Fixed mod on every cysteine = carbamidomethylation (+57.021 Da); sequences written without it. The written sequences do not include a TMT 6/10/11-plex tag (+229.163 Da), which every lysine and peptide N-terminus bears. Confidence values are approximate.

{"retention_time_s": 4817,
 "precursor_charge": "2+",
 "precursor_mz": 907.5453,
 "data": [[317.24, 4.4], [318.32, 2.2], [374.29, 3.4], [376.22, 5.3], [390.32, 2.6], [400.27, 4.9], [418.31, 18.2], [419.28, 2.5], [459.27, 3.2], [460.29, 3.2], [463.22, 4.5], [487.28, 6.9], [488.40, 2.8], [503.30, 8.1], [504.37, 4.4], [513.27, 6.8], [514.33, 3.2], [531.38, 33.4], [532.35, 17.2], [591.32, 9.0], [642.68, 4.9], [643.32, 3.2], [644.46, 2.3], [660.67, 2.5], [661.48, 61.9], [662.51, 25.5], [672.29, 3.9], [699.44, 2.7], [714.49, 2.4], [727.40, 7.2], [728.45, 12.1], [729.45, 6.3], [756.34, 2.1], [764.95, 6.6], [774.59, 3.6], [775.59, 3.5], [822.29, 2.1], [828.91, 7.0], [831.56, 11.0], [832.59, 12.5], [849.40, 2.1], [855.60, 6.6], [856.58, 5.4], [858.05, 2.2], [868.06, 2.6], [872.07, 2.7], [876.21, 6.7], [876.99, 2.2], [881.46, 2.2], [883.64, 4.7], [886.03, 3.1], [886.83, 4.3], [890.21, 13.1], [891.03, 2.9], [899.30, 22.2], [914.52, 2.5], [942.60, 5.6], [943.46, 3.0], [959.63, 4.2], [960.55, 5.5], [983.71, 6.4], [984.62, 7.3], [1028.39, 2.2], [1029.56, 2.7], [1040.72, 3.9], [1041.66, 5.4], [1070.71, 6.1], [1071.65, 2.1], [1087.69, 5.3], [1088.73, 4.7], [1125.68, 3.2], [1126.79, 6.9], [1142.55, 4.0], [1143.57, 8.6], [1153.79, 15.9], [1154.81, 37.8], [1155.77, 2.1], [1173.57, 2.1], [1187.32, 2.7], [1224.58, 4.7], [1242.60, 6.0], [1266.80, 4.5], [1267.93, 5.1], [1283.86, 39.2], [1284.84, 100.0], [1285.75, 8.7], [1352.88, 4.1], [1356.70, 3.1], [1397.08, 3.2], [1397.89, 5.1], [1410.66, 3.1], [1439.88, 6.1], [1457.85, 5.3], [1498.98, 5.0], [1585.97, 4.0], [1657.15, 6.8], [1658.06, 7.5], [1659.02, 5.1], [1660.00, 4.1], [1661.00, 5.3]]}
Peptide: STIPVQQGLPTSK
Match probability: 99%
PTMs: only the fixed ones
Theoretical neutral mass: 1813.0715 Da
Precursor error: +2.5 ppm
Cleavages seen: 8 of 12
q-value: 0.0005
Residues the ladder does not order: P4-V5, P10-K13
Peak labels: 661.48: y4, 1283.86: y10, 531.38: b3, 662.51: y4+i, 899.30: prec-NH3^2, 418.31: b2, 1153.79: b9, 831.56: y6, 503.30: a3, 855.60: b6, 983.71: b7, 1070.71: y8-NH3, 942.60: y7-NH3, 1087.69: y8, 400.27: b2-H2O, 1266.80: y10-NH3, 317.24: b1, 959.63: y7, 1040.72: b8, 774.59: y5, 943.46: y7-NH3+i, 390.32: a2, 419.28: b2+i, 1071.65: y8-NH3+i

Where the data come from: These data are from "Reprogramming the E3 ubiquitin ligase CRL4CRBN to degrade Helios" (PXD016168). The sample is from Homo sapiens. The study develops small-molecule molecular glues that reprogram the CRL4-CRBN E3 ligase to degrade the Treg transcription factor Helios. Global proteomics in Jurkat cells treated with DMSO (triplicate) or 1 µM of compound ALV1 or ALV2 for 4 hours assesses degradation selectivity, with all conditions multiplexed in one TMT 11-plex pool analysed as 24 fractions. Recorded for this sample: run type: fraction series; strain: Jurkat; material: cells; health: T-cell acute lymphoblastic leukemia cell line; time: 4 hours; tmt channels: vehicle (DMSO) x3, ALV1 1 µM, ALV2 1 µM; fraction: 16. The digestion used trypsin. Measured on Orbitrap Fusion Lumos (CID). MS2 resolution: low (0.5 m/z tolerance).